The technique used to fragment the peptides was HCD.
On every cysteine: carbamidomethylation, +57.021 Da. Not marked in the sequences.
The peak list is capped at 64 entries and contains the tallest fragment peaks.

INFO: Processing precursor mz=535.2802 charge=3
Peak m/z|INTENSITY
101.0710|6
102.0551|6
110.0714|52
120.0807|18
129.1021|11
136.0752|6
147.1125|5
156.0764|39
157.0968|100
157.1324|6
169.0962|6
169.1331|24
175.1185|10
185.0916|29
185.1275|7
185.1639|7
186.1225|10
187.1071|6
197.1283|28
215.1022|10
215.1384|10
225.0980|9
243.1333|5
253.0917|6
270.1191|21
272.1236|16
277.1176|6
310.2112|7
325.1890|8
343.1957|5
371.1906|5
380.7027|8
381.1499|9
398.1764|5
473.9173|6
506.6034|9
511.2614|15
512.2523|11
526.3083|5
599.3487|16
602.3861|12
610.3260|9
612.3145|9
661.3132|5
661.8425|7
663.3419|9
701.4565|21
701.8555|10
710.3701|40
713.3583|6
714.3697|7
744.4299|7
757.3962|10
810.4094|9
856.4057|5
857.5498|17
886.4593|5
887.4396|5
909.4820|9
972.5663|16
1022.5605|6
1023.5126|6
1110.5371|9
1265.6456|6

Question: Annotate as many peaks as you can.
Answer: 156.08 = y1 +H; 270.12 = y2 +N; 398.18 = y3 +Q; 511.26 = y4 +L; 610.33 = y5 +V; 757.40 = y6 +F; 512.25 = y8²⁺ +HE; 1110.54 = y9 +S; 612.31 = y10²⁺ +L; 661.84 = y11²⁺ +V; 710.37 = y12²⁺ +P; 473.92 = y12³⁺; 185.09 = b2 +SP; 253.09 = y2-NH3; 381.15 = y3-NH3; 701.86 = y12-NH3²⁺; 157.10 = a2; 169.13 = int PV-CO; 197.13 = int PV; 225.10 = int SH; 277.12 = int EF; 310.21 = int PVL; 663.34 = int PVLSHE; 101.07 = imm. Q; 102.06 = imm. E; 110.07 = imm. H; 120.08 = imm. F

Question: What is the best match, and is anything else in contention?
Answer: SPPVLSHEFVLQNH
Confidence: 99%
Other contenders: none